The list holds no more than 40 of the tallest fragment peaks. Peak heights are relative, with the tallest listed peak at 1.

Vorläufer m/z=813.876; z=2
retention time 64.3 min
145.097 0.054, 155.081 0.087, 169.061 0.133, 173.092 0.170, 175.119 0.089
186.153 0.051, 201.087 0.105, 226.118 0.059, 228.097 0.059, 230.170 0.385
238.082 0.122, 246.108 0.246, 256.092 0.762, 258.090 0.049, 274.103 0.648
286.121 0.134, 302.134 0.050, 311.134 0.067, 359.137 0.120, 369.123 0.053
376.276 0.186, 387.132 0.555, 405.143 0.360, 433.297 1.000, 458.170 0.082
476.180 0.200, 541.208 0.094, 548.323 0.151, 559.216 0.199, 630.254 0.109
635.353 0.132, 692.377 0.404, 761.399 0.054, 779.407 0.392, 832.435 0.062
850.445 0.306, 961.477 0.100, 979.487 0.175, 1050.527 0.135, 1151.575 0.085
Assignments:
376.276 → y1 +K(+229.16)
433.297 → y2 +G
548.323 → y3 +D
635.353 → y4 +S
692.377 → y5 +G
779.407 → y6 +S
850.445 → y7 +A
979.487 → y8 +E
1050.527 → y9 +A
1151.575 → y10 +T
274.103 → b3 +(+42.01)-SGS
405.143 → b4 +M
476.180 → b5 +A
761.399 → y6-H2O
832.435 → y7-H2O
961.477 → y8-H2O
169.061 → b2-H2O
256.092 → b3-H2O
387.132 → b4-H2O
458.170 → b5-H2O
559.216 → b6-H2O
630.254 → b7-H2O
246.108 → a3
145.097 → AT-CO internal
155.081 → AT-H2O internal
173.092 → AT internal
201.087 → AE internal
302.134 → TAE internal
230.170 → cleaved tag
Potential peptides:
- (+42.01)-SGSMATAEASGSDGK(+229.16) | 0.99
Modified residues: acetylation on the N-terminus and a TMT 6/10/11-plex tag on K15 | Chemical formula: C61[13C]4H108N17[15N]O28S | Calculated monoisotopic mass: 1625.7406 Da | Cleavages seen: 12 of 14 | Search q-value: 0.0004 | Species: Homo sapiens | Stretches of unproven order: S1-S3

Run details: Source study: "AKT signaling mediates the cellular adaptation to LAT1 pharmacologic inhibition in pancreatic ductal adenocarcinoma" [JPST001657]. Source organism: Homo sapiens. Recorded for this sample: strain: MIA PaCa-2; material: cells. Peptides were produced with trypsin as the protease. The measurements were made on Q Exactive.